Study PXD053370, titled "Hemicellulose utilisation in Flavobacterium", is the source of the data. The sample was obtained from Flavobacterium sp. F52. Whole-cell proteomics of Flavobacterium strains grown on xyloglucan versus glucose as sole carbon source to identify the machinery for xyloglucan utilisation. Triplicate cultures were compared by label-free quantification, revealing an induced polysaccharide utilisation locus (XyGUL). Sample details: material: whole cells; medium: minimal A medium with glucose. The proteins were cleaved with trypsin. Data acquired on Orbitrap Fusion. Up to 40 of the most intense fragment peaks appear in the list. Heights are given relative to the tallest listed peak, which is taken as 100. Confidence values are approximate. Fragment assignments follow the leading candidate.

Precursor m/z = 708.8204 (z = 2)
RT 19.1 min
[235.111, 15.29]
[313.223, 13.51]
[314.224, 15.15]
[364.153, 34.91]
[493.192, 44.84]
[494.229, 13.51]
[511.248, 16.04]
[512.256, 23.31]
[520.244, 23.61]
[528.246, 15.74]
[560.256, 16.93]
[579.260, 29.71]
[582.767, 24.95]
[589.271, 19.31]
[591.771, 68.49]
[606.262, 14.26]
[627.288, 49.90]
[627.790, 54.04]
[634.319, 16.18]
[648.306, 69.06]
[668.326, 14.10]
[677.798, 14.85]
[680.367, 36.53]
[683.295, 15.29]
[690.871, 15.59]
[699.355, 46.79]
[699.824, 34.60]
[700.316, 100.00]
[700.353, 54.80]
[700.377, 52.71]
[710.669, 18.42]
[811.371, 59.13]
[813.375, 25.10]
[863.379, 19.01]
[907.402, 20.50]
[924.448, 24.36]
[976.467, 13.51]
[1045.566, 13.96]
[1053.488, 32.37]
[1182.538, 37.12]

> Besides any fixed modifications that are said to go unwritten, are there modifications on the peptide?
No modifications to list.

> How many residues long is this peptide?
The peptide has 11 residues.

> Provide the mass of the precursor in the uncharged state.
The calculation (m/z − 1.00728) × 2 returns 1415.626 Da.

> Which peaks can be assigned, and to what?
235.111	b2
364.153	b3
493.192	b4
494.229	y4-NH3
511.248	y4
582.767	y9-H2O++
591.771	y9++
606.262	b5
627.288	y10++
627.790	y10++ 13C
648.306	y5
699.824	precursor-H2O++
700.316	precursor-NH3++
811.371	y6
924.448	y7
1053.488	y8
1182.538	y9

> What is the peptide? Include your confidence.
YAEELYHNYSK
P(correct): 99%

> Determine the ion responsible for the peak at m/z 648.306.
The identity of the m/z 648.306 peak is y5: the last 5 residues (HNYSK), charge 1+.

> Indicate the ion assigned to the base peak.
m/z 700.316 is assigned as precursor-NH3++, that is, the whole peptide after loss of ammonia.